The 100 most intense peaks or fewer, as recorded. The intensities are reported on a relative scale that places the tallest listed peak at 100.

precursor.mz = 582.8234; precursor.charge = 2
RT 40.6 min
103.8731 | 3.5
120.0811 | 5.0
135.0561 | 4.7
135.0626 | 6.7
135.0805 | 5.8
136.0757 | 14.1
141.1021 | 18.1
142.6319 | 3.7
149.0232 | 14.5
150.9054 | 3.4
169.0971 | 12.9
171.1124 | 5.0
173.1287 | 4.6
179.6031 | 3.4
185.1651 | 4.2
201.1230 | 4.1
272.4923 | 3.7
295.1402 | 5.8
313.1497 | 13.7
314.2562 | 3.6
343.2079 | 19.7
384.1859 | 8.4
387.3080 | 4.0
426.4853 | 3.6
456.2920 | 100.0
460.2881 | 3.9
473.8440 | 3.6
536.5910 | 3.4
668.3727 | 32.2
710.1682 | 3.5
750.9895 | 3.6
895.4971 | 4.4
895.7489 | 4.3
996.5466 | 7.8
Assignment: APTNLPDPARI
Conf.: 99%
Monoisotopic mass: 1163.6299 Da; Precursor mass error: +2.0 ppm; Share of listed intensity explained: 59%; Bonds covered: 5 of 10; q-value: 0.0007; Precursor neutral mass: 1163.632 Da; Peptide ends: one end was not made by the enzyme
Ions assigned:
141.1021  a2
169.0971  b2
295.1402  internal PTN-H2O
313.1497  internal PTN
384.1859  b4
456.2920  y4
668.3727  y6
895.4971  y8
996.5466  y9

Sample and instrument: The sample was taken from Mus musculus. Sample conditions: treatment: germ-free. Protein cleavage by trypsin. Dissociation method: HCD.